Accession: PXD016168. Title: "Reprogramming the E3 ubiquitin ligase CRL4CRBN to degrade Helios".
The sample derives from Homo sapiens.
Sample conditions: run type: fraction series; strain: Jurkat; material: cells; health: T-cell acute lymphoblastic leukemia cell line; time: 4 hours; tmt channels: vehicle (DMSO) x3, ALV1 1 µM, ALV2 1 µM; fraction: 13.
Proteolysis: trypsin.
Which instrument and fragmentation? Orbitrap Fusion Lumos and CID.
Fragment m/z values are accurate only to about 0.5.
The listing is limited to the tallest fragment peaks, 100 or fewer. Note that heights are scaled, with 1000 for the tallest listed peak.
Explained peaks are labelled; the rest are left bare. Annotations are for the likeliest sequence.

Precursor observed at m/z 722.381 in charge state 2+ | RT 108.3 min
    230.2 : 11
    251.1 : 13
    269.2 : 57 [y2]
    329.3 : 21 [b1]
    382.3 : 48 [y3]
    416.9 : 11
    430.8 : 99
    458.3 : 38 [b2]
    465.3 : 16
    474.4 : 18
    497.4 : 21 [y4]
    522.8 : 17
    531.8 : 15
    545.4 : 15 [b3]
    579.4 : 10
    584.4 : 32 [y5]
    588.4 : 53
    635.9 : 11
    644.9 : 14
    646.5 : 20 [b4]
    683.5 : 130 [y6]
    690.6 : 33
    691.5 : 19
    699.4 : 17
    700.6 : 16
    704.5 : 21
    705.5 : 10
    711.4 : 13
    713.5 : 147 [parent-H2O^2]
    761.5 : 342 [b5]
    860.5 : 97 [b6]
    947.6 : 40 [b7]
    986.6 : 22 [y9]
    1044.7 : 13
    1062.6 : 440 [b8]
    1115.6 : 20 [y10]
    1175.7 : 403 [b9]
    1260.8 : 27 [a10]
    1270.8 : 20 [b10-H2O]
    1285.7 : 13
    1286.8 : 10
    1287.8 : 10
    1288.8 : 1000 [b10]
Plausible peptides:
1) (tmt)-VESTDVSDLLH (99%)
Calculated mass: 1442.7456 Da
Protein match: Proteasome subunit beta type-8 (PSMB8, P28062)
Taxon: Homo sapiens